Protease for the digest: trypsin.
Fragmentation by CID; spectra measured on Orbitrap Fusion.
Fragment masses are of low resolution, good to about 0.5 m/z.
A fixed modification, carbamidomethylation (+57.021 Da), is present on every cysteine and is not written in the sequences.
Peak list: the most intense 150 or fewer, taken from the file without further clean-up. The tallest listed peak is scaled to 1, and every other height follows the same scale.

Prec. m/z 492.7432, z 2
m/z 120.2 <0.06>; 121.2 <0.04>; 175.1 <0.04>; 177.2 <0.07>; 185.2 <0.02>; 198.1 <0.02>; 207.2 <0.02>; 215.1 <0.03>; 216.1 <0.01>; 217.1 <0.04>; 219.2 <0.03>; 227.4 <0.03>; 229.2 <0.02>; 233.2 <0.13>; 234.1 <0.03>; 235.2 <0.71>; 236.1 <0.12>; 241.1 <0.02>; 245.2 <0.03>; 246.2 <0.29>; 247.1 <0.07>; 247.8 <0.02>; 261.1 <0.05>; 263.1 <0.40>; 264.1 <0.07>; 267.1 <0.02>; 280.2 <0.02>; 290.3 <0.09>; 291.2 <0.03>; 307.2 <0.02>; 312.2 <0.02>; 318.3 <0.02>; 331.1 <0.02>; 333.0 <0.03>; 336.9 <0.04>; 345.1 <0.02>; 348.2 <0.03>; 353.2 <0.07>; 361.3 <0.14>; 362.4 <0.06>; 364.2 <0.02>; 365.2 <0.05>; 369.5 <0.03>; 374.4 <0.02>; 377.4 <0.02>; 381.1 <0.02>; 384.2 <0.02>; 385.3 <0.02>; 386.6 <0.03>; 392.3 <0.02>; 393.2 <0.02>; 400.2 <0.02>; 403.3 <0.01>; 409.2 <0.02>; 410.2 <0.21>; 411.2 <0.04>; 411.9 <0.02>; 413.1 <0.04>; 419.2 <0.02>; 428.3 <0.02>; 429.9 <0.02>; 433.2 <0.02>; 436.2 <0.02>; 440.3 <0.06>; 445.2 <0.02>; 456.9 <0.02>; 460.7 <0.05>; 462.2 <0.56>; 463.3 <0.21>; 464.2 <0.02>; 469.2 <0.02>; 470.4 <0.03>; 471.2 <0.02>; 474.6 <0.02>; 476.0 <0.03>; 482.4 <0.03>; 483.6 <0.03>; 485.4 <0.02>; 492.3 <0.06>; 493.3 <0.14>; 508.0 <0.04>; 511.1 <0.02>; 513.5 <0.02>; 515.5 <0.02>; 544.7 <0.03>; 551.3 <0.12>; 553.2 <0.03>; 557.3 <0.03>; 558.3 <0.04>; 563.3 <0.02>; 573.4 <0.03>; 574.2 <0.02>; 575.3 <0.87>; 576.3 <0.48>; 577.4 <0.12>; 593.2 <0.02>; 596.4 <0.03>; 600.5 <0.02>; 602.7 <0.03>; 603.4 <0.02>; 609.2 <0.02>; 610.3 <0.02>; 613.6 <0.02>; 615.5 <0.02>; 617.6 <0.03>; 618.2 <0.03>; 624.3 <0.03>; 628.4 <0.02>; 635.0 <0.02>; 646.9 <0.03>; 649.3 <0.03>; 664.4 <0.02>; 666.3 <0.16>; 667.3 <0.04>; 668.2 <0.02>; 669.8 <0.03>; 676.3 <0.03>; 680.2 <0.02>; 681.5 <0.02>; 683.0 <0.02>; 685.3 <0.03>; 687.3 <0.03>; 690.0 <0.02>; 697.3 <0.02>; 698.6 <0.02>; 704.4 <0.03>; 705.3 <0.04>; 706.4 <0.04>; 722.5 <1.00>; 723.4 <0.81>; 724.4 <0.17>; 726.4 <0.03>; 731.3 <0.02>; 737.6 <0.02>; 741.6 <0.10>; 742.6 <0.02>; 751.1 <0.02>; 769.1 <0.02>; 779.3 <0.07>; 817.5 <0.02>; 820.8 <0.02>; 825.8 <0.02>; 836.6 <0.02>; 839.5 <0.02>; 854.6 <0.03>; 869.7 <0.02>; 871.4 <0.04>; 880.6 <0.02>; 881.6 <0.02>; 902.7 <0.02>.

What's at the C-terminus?
R (arginine).

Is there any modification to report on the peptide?
No modifications to list.

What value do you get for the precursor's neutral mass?
M = (m/z − 1.00728) × 2 = 983.472 Da.

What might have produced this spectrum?
1) DFFLTDAR [confident]

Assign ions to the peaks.
- 175.1: y1
- 246.2: y2
- 361.3: y3
- 462.2: y4
- 575.3: y5
- 722.5: y6
- 263.1: b2
- 410.2: b3
- 624.3: b5
- 445.2: y4-NH3
- 557.3: y5-H2O
- 558.3: y5-NH3
- 704.4: y6-H2O
- 705.3: y6-NH3
- 245.2: b2-H2O
- 235.2: a2
- 411.2: b3 isotope
- 463.3: y4 isotope

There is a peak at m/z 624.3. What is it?
The peak at m/z 624.3 belongs to b5, i.e. the first 5 residues (DFFLT), charge 1+.

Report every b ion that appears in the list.
b2, b3 and b5.

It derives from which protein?
Ribosomal L1 domain-containing protein 1 (RSL1D1, O76021), residues 153 to 160.

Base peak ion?
The signal at m/z 722.5 is annotated y6: the last 6 residues (FLTDAR), charge 1+.